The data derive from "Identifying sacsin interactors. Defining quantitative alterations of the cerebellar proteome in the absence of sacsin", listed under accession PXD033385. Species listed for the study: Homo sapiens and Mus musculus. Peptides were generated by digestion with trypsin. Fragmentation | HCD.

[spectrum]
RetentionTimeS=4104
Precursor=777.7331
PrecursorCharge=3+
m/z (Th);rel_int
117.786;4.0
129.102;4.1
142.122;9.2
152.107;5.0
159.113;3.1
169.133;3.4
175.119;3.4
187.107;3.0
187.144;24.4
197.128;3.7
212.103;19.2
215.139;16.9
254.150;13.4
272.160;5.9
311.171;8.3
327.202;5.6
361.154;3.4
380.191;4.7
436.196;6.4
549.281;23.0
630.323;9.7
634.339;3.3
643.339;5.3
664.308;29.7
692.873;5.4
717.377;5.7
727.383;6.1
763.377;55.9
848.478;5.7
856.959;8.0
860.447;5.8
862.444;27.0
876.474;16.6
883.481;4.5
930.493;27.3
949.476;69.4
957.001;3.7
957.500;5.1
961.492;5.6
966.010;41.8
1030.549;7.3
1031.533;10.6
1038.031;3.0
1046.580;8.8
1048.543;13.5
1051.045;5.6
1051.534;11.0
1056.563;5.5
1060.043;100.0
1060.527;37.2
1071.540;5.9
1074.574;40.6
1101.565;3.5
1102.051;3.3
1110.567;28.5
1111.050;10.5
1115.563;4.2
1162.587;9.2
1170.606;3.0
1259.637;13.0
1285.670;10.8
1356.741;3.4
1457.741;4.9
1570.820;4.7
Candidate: LT[Dehydrated]GM[Oxidation]AFRVPTPNVSVVDLTC[Carbamidomethyl]R
Reliability: weak
Peak annotations: [(175.119, "y1"), (436.196, "y3"), (549.281, "y4"), (664.308, "y5"), (763.377, "y6"), (862.444, "y7"), (949.476, "y8"), (1048.543, "y9"), (1162.587, "y10"), (1259.637, "y11"), (630.323, "y11++"), (1457.741, "y13"), (856.959, "y15++"), (930.493, "y16++"), (966.010, "y17++"), (197.128, "b2"), (254.150, "b3"), (957.001, "y17-H2O++"), (957.500, "y17-NH3++"), (169.133, "a2"), (159.113, "internal VS-CO"), (187.107, "internal VS"), (187.144, "internal LT-CO"), (212.103, "internal PN"), (215.139, "internal LT"), (311.171, "internal PNV")]